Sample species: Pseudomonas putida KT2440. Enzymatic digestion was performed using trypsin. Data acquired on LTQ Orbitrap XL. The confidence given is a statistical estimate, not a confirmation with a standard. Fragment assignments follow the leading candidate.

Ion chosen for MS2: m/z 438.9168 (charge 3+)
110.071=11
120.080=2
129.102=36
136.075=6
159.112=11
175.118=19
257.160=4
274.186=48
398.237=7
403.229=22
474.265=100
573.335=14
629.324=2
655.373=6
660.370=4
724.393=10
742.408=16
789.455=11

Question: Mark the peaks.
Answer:
  175.118 y1 +R
  274.186 y2 +V
  403.229 y3 +E
  474.265 y4 +A
  573.335 y5 +V
  660.370 y6 +S
  655.373 b7
  742.408 b8 +S
  257.160 y2-17
  724.393 b8-18

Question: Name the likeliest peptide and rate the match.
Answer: LKGALGDSVAEVR (confidence 95%)

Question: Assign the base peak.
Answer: Ion: y4. m/z: 474.265. Corresponds to the last 4 residues (AEVR), charge 1+.

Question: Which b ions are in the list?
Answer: b7 and b8.

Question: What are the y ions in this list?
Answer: y1, y2, y3, y4, y5 and y6.

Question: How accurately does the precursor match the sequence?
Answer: m/z calculated: 438.9174. Resulting error: -1.3 ppm.